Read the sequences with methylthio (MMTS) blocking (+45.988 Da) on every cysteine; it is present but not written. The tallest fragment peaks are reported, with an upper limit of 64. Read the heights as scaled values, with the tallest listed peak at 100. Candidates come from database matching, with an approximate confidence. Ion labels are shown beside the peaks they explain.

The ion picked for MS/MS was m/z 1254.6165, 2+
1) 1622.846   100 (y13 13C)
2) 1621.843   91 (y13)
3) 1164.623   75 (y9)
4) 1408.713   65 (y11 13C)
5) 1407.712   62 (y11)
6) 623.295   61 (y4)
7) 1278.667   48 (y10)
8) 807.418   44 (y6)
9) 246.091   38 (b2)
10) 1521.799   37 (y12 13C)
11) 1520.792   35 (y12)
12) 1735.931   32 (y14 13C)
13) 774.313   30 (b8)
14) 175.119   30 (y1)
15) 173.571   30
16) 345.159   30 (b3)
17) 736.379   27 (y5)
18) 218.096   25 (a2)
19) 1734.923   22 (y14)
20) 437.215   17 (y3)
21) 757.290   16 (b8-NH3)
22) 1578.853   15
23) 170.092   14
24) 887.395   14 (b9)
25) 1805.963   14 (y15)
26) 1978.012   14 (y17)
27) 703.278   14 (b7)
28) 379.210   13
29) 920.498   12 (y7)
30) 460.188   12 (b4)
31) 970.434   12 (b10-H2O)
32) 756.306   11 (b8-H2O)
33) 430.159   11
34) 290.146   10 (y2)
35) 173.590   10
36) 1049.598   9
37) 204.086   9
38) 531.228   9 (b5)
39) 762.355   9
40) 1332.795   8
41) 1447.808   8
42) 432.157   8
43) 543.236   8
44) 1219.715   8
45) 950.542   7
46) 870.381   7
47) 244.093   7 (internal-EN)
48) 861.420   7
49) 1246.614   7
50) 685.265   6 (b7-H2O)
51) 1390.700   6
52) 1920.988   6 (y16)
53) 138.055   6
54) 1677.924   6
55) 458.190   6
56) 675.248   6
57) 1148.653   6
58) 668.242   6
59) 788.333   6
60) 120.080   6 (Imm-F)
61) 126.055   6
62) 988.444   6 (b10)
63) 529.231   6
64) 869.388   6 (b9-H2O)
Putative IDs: {"NMVDAGDAITIENPFLAIWFDR": "confident, 99%"}
Modifications: none; Molecular formula: C114H170N28O34S; Share of listed intensity explained: 81%; Bonds covered: 19 of 21; Organism: Mus musculus; Precursor neutral mass: 2507.218 Da; Residues whose order the peaks leave open: N1-M2, P14-F15

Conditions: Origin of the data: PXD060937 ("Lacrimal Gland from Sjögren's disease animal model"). Taxon: Mus musculus. The digest was prepared with trypsin. Spectra were acquired by HCD fragmentation; the instrument was Orbitrap Fusion ETD.